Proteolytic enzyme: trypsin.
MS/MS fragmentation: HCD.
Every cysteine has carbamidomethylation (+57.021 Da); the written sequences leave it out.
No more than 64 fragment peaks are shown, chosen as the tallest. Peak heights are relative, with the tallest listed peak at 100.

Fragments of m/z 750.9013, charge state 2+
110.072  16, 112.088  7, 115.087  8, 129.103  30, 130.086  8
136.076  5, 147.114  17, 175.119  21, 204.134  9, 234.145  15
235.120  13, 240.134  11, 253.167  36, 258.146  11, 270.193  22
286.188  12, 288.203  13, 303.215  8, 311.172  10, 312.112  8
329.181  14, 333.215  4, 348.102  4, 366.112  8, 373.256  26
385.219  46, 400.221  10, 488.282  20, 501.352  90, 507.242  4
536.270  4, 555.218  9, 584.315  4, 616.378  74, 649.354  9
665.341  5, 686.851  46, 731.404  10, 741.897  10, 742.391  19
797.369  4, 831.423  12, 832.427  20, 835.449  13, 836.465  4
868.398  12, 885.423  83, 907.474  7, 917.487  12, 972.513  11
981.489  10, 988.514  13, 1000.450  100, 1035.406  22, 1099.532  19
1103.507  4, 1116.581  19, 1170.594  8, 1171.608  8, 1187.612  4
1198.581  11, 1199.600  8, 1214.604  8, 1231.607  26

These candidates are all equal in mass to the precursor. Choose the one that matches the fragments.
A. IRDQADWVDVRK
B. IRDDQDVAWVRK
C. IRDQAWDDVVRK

C

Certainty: secure
Peak labels: Imm-R-NH3 at 112.088; y1-H2O at 129.103; y1-NH3 at 130.086; y1 at 147.114; b2-NH3 at 253.167; b2 at 270.193; y2-NH3 at 286.188; y2 at 303.215; b3 at 385.219; y4 at 501.352; b5 at 584.315; y5 at 616.378; y6 at 731.404; prec-H2O 2+ at 741.897; prec-NH3 2+ at 742.391; b7-NH3 at 868.398; b7 at 885.423; y7 at 917.487; y8 at 988.514; b8 at 1000.450; y9 at 1116.581; a10 at 1170.594; a10 M+1 at 1171.608; b10 at 1198.581; y10 at 1231.607